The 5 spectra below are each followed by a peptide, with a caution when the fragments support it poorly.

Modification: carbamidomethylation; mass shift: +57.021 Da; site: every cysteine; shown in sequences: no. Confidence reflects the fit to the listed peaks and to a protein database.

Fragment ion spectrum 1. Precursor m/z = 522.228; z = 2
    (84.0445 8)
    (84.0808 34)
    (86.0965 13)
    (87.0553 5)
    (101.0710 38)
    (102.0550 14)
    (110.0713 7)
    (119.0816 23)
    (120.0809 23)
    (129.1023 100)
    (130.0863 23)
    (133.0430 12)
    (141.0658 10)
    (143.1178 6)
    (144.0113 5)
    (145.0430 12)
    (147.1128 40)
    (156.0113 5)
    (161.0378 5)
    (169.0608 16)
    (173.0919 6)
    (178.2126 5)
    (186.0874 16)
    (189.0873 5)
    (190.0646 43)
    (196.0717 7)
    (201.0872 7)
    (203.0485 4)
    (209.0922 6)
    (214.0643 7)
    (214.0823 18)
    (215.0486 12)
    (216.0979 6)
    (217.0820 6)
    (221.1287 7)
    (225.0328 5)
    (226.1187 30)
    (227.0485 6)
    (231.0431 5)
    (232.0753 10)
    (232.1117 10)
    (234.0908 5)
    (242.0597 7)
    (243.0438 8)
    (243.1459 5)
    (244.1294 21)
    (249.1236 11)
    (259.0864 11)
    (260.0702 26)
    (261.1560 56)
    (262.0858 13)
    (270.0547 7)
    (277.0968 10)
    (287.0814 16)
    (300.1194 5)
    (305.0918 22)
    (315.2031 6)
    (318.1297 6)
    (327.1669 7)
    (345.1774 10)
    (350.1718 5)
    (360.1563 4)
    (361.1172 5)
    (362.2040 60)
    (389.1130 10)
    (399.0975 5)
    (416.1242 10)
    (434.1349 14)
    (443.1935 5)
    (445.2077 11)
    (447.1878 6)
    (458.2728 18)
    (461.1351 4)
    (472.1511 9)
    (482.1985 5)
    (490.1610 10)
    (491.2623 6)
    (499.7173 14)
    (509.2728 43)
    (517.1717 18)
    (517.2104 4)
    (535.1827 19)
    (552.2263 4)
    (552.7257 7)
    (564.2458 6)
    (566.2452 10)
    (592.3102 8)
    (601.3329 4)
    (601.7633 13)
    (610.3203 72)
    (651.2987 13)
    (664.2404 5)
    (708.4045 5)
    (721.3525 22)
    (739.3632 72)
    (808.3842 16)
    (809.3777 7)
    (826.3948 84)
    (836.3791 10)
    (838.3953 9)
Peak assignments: none
Rank 1: not identified

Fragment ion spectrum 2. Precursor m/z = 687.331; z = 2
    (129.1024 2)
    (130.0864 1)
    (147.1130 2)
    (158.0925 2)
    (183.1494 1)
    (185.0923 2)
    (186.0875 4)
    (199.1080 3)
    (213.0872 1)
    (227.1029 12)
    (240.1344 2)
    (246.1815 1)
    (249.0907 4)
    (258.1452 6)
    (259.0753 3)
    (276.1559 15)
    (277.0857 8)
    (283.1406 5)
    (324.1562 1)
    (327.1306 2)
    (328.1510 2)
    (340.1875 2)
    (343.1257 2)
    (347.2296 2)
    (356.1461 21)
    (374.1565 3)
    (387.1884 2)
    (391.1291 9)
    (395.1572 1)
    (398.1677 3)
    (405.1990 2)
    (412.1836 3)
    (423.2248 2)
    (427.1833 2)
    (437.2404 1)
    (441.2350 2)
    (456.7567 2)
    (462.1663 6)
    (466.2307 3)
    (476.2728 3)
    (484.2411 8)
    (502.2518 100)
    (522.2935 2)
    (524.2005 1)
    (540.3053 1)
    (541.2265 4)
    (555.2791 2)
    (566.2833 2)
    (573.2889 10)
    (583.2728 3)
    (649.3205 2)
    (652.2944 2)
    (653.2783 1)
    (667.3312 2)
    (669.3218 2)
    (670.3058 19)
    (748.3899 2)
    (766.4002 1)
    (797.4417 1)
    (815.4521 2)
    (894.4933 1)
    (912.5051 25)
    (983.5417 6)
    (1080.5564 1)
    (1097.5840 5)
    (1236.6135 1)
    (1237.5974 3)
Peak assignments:
ion	m/z
y1	147.1130
y2	246.1815
y3	347.2296
y4	476.2728
y7	815.4521
y8	912.5051
y8++	456.7567
y9	983.5417
y10	1097.5840
b2	277.0857
b3	391.1291
b4	462.1663
y1-H2O	129.1024
y1-NH3	130.0864
y7-H2O	797.4417
y8-H2O	894.4933
y10-NH3	1080.5564
b2-CH4SO	213.0872
b2-H2O	259.0753
b3-CH4SO	327.1306
b4-CH4SO	398.1677
a2	249.0907
int(NAP)	283.1406
int(PEP)	324.1562
int(EPI)	340.1875
int(ENAP)	412.1836
int(PEPI)	437.2404
int(PIET)	441.2350
int(PIETV)	540.3053
int(PEPIE)	566.2833
int(PEPIET)	667.3312
Rank 1: M(ox)ENAPEPIETVK, very strong

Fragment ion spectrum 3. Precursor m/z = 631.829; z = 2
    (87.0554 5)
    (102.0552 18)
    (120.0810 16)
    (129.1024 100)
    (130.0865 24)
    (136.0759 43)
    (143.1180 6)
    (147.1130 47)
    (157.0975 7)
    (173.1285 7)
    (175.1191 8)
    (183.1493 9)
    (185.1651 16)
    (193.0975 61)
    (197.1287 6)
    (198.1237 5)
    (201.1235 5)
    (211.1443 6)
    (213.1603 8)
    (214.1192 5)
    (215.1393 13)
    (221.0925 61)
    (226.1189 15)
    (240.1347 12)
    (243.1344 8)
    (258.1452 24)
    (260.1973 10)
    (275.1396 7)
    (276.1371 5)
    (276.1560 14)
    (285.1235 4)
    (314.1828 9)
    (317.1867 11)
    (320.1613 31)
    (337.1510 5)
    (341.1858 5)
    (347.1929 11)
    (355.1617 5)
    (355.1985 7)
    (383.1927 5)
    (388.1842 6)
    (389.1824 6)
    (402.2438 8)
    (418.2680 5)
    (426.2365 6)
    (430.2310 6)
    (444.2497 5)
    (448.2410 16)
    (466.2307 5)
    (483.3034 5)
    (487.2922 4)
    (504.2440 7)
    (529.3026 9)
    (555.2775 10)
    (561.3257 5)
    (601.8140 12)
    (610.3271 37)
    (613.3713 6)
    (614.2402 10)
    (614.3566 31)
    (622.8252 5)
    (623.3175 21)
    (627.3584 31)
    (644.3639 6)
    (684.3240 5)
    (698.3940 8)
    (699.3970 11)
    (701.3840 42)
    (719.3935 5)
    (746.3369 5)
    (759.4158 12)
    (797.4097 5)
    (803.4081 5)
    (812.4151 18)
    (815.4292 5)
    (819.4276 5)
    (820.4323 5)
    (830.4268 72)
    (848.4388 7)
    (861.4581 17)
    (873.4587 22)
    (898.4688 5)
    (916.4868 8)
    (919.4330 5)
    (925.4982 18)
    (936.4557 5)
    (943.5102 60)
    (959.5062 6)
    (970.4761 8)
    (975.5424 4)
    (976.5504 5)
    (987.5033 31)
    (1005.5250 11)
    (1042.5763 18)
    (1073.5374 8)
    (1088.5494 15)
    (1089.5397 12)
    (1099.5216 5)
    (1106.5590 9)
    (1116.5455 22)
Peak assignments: none
Rank 1: no reliable match

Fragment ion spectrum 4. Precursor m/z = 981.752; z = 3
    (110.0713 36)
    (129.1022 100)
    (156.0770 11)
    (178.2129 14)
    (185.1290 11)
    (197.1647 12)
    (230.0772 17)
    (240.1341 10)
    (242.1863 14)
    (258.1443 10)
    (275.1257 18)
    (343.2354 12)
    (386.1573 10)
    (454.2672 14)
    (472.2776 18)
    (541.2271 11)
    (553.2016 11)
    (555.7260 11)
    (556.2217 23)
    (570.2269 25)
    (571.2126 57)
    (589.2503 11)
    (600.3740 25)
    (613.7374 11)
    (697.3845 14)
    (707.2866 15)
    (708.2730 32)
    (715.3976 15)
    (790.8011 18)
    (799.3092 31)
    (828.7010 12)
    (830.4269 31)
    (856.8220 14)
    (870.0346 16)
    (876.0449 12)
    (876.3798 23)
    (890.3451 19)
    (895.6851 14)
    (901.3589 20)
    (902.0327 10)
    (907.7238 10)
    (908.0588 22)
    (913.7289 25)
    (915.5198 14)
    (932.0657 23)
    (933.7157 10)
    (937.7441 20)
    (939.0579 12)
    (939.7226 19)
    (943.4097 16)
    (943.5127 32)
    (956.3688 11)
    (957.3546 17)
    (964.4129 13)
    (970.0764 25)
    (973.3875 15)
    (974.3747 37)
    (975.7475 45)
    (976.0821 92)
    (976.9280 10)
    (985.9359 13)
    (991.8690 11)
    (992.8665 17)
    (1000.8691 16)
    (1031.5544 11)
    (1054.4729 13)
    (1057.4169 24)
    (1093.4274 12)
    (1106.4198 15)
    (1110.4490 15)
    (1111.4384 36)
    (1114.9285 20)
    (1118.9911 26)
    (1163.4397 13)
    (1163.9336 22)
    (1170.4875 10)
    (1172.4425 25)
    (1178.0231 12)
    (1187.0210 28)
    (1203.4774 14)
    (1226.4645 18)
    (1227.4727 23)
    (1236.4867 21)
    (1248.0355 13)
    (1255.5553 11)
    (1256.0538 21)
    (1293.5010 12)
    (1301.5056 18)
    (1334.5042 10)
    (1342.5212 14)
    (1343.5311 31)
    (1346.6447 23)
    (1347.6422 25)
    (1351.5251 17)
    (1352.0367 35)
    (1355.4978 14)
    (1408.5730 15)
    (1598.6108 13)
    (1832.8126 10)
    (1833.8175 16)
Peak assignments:
ion	m/z
y5	571.2126
y6	708.2730
y8	974.3747
y9	1111.4384
y9++	556.2217
y10	1226.4645
y10++	613.7374
y11	1355.4978
y13++	799.3092
y14++	856.8220
y16++	957.3546
y17++	1000.8691
y18++	1057.4169
y19++	1114.9285
y20++	1172.4425
y21++	1236.4867
y23++	1351.5251
y23+++	901.3589
y24+++	939.0579
b2	242.1863
b3	343.2354
b4	472.2776
b5	600.3740
b6	715.3976
b7	830.4269
b8	943.5127
b12	1346.6447
b16	1832.8126
b20++	1187.0210
b21++	1255.5553
y5-H2O	553.2016
y8-H2O	956.3688
y9-H2O	1093.4274
y13-NH3++	790.8011
y17-H2O++	991.8690
y19-NH3++	1106.4198
y20-H2O++	1163.4397
y20-NH3++	1163.9336
y21-H2O++	1227.4727
y23-H2O++	1342.5212
b4-H2O	454.2672
b6-H2O	697.3845
b17-NH3++	976.9280
b20-H2O++	1178.0231
a8	915.5198
precursor-H2O+++	975.7475
precursor-NH3+++	976.0821
int(ND)	230.0772
int(EK-H2O)	240.1341
int(EK)	258.1443
int(HH)	275.1257
int(HHEH)	541.2271
imm(H)	110.0713
b21++ iso1	1256.0538
b12 iso1	1347.6422
y23++ iso1	1352.0367
b16 iso1	1833.8175
Rank 1: KLTEKDDISSNDNQEDHHEHHN(deam)NAD, moderate; KLTEKDDISSNDNQEDHHEHHNN(deam)AD, very weak
Too few site-determining ions to place the modification firmly.

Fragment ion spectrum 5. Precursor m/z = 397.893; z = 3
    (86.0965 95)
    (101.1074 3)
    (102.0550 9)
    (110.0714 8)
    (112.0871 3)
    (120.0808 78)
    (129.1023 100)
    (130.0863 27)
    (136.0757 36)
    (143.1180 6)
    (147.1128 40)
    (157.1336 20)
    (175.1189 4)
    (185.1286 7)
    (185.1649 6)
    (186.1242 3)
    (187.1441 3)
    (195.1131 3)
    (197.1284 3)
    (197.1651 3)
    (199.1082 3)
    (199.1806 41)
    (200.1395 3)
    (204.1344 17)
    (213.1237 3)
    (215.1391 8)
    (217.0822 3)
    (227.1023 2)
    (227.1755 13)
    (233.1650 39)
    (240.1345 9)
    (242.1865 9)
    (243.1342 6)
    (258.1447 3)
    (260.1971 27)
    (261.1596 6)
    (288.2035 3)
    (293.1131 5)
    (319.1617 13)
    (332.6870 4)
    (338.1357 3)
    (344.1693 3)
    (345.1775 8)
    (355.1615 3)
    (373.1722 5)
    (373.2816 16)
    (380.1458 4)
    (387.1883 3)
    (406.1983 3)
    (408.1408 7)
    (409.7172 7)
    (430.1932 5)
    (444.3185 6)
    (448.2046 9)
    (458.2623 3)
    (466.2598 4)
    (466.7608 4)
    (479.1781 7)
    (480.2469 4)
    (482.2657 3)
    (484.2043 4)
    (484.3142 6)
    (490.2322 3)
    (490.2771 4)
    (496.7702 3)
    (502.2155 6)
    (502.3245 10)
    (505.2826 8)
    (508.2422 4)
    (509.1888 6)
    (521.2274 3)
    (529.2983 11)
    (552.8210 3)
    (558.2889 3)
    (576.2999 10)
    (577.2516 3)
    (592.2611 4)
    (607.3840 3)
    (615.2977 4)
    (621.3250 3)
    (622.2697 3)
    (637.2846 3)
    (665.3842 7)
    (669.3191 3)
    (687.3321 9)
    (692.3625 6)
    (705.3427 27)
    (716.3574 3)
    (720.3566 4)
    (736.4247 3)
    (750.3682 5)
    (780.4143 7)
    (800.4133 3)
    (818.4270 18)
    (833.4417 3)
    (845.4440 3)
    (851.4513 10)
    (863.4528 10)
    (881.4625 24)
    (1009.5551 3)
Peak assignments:
ion	m/z
y1	147.1128
y2	204.1344
y3	319.1617
y4	448.2046
y5	576.2999
y6	705.3427
y7	818.4270
y7++	409.7172
y8++	466.2598
b2	261.1596
y1-H2O	129.1023
y1-NH3	130.0863
y2-H2O	186.1242
y4-H2O	430.1932
y5-H2O	558.2889
y6-H2O	687.3321
y6-H2O++	344.1693
y7-H2O	800.4133
a2	233.1650
int(IL-CO)	199.1806
int(IE-CO)	215.1391
int(IL)	227.1755
int(EK-H2O)	240.1345
int(IE)	243.1342
int(EK)	258.1447
int(KEN(deam)-H2O)	355.1615
int(KEN(deam))	373.1722
int(EKE)	387.1883
int(LIEK)	484.3142
int(EKEN(deam))	502.2155
imm(L/I)	86.0965
imm(K)	101.1074
imm(E)	102.0550
imm(F)	120.0808
y8++ iso1	466.7608
Rank 1: FILIEKEN(deam)GK, very strong

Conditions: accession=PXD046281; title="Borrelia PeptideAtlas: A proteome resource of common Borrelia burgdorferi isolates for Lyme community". In terms of species, the sample is from Borreliella burgdorferi.